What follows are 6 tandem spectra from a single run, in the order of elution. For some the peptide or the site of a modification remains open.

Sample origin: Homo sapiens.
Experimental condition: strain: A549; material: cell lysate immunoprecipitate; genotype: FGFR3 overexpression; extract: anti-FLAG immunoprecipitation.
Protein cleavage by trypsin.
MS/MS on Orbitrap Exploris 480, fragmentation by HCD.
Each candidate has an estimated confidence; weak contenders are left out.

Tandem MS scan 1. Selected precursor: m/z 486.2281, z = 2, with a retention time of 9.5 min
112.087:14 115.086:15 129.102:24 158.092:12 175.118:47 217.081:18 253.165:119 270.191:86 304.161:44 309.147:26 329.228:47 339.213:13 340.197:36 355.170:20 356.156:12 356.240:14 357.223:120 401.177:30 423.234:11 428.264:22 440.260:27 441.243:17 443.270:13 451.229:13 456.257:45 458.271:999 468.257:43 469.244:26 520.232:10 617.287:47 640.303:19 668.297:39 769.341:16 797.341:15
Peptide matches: {"RES(-18.01)PSEER": "25%", "RE(-18.01)SPSEER": "15%", "another sequence or form": "60%"}
The site of the modification is ambiguous.
Peak assignments (top candidate):
112.087  imm R-17
158.092  y1-17
175.118  y1
304.161  y2
309.147  y5^2+
355.170  b3
520.232  y4
617.287  y5
640.303  a6
668.297  b6
769.341  a7
797.341  b7

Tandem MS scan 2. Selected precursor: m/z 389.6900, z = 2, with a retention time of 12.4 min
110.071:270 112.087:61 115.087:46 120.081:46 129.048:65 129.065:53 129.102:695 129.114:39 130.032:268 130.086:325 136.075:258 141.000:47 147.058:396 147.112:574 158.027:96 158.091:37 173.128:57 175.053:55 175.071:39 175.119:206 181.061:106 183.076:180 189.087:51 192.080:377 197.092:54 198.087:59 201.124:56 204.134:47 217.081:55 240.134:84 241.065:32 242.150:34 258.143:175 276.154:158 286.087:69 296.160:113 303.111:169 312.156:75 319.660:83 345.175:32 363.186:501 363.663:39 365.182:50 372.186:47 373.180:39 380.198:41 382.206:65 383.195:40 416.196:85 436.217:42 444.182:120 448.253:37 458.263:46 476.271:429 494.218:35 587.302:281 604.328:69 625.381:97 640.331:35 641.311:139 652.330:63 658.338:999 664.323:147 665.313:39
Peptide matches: {"C[+71.0371]GAISEK": "90%"}
Peak assignments:
129.102  y1-18
130.086  y1-17
147.058  a1
147.112  y1
242.150  internal-GAI
258.143  y2-18
276.154  y2
303.111  b3
345.175  y3-18
363.186  y3
416.196  b4
458.263  y4-18
476.271  y4
587.302  y6-17
604.328  y6

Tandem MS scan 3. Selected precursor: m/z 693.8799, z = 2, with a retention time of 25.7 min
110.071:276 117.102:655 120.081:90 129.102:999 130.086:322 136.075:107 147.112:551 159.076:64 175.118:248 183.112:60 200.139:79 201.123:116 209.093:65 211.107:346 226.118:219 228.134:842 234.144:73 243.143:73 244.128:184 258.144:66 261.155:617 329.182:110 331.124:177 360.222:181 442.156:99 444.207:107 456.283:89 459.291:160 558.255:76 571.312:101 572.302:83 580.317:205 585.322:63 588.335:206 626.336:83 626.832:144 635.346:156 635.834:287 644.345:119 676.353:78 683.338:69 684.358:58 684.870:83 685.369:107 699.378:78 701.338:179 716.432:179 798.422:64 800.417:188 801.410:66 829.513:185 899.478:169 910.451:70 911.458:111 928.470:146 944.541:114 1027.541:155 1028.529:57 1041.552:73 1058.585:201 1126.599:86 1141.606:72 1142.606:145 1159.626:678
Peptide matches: {"VQTNDLKEVVNK": "99%"}
Formula: C59H103N17O21
Peak assignments:
129.102  y1-18
130.086  y1-17
147.112  y1
200.139  a2
211.107  b2-17
228.134  b2
243.143  y2-18
244.128  y2-17
258.144  internal-KE
261.155  y2
329.182  b3
331.124  internal-TND
360.222  y3
444.207  internal-TNDL
456.283  internal-KEVV
459.291  y4
558.255  b5
571.312  y5-17
580.317  y10^2+
588.335  y5
635.346  y11-18^2+
635.834  y11-17^2+
644.345  y11^2+
684.870  parent-18^2+
685.369  parent-17^2+
716.432  y6
829.513  y7
910.451  b8-18
928.470  b8
944.541  y8
1027.541  b9
1041.552  y9-17
1058.585  y9
1126.599  b10
1141.606  y10-18
1142.606  y10-17
1159.626  y10

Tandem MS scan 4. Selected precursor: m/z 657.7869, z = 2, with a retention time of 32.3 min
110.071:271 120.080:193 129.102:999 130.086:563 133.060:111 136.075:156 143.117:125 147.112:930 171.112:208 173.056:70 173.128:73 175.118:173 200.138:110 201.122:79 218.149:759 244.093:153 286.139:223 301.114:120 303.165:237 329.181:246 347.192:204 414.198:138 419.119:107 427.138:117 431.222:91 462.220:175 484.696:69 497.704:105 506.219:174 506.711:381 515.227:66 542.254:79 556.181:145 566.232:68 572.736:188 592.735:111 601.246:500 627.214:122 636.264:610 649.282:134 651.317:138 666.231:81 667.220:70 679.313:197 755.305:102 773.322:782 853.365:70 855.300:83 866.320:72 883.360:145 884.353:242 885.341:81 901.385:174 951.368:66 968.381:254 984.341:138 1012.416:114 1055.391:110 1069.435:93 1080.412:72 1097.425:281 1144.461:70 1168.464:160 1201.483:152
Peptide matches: {"LGDQQHC[+71.0371]DEAK": "90%"}
Peak assignments:
110.071  imm H
129.102  y1-18
130.086  y1-17
143.117  a2
147.112  y1
171.112  b2
173.056  internal-GD
200.138  y2-18
201.122  y2-17
218.149  y2
244.093  internal-DQ
286.139  b3
301.114  internal-GDQ
329.181  y3-18
347.192  y3
414.198  b4
419.119  internal-C[+71.0371]DE
427.138  internal-HC[+71.0371]D
462.220  y4
484.696  b8^2+
506.219  y8-18^2+
506.711  y8-17^2+
515.227  y8^2+
542.254  b5
556.181  internal-HC[+71.0371]DE
572.736  y9^2+
592.735  y10-17^2+
601.246  y10^2+
636.264  y5
651.317  a6
679.313  b6
755.305  y6-18
773.322  y6
853.365  b7
884.353  y7-17
901.385  y7
951.368  b8-17
968.381  b8
1012.416  y8-17
1069.435  a9
1097.425  b9
1144.461  y9
1168.464  b10
1201.483  y10

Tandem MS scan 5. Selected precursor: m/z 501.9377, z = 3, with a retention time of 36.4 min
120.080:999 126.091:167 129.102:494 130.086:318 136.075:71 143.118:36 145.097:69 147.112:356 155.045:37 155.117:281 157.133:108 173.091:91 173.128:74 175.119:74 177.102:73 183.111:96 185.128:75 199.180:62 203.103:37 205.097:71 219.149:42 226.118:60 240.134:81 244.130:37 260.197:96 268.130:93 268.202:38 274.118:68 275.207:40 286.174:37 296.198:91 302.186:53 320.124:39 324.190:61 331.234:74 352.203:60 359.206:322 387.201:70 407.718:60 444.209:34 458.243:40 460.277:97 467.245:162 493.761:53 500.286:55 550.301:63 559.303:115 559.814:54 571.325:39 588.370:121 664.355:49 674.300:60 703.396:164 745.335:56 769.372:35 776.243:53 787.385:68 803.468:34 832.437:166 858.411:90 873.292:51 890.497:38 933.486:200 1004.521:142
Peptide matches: {"GFS(-18.01)LLATEDKEALK": "80%", "another sequence or form": "20%"}
Peak assignments:
120.080  imm F
129.102  y1-18
130.086  y1-17
145.097  internal-AT-28
147.112  y1
155.117  internal-S(-18.01)L-28
157.133  internal-LA-28
173.091  internal-AT
177.102  a2
183.111  internal-S(-18.01)L
185.128  internal-LA
205.097  b2
244.130  internal-DK
260.197  y2
274.118  b3
286.174  y5-17^2+
296.198  internal-S(-18.01)LL
331.234  y3
352.203  y6^2+
359.206  a4
387.201  b4
407.718  y7-18^2+
444.209  internal-DKEA
458.243  y8-18^2+
460.277  y4
467.245  y8^2+
493.761  y9-18^2+
500.286  b5
550.301  y10-18^2+
559.303  y10^2+
571.325  b6
588.370  y5
703.396  y6
832.437  y7
933.486  y8
1004.521  y9

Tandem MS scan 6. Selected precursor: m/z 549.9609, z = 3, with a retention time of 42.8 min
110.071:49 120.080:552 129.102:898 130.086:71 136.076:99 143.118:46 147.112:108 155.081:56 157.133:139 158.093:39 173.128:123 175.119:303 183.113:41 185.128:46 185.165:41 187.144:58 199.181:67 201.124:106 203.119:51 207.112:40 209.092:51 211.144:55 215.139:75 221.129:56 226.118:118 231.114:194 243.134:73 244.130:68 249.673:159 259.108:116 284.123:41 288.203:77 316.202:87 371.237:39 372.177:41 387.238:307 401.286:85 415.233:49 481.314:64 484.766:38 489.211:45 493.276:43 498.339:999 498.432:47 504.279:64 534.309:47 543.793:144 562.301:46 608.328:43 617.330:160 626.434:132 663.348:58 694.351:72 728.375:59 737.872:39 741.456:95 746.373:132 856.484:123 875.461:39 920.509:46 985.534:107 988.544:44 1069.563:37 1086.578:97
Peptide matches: {"AIT(-18.01)FFTEDDKPLLR": "85%", "another sequence or form": "15%"}
Formula: C77H118N18O22
Peak assignments:
120.080  imm F
157.133  a2
158.093  y1-17
175.119  y1
185.128  b2
203.119  internal-T(-18.01)F-28
211.144  internal-PL
231.114  internal-T(-18.01)F
244.130  internal-DK
249.673  y4^2+
288.203  y2
371.237  y6^2+
387.238  a4
401.286  y3
415.233  b4
481.314  y4-17
498.339  y4
534.309  a5
543.793  y9^2+
562.301  b5
617.330  y10^2+
626.434  y5
663.348  b6
728.375  b13-18^2+
741.456  y6
856.484  y7
985.534  y8
1086.578  y9